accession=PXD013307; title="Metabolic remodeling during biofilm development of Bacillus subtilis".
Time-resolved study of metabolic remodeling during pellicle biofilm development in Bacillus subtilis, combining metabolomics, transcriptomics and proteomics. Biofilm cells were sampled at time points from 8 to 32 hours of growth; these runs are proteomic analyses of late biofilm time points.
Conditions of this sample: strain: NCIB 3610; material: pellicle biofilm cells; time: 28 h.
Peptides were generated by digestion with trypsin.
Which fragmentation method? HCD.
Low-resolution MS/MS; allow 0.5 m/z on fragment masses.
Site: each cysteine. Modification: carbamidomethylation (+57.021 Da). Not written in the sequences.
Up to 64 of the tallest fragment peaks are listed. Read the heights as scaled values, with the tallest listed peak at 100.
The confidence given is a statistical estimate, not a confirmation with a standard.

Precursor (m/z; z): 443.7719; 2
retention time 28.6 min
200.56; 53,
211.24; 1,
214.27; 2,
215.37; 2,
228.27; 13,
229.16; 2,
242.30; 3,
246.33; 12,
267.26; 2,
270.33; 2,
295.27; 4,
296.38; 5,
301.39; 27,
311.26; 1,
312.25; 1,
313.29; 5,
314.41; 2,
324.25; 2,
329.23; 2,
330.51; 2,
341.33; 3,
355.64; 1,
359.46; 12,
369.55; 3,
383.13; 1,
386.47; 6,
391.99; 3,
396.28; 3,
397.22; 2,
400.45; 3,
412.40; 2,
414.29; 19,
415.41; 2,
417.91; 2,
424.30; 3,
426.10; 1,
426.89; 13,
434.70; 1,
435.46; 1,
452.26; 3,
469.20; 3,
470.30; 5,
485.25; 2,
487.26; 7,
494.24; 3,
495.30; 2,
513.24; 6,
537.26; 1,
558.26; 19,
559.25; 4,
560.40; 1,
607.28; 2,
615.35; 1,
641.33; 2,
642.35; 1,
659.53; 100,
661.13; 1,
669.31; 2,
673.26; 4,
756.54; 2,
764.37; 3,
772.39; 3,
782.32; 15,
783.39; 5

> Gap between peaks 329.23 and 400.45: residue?
A difference of 71.22 is observed; it matches alanine (A), residue mass 71.04.

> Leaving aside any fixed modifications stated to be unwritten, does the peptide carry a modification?
No, nothing to report.

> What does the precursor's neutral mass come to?
First m/z − 1.00728, then × 2: 885.529 Da.

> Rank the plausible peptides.
NITAQIVK
Confidence: 99%

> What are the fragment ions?
y2 246.33
y3 359.46
y5 558.26
y6 659.53
y6²⁺ 330.51
b2 228.27
b3 329.23
b4 400.45
y3-H2O 341.33
a2 200.56
a3 301.39
y5 iso1 559.25

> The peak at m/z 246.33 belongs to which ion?
m/z: 246.33 | Ion: y2 | Description: the last 2 residues (VK), charge 1+

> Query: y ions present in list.
y2, y3, y5 and y6.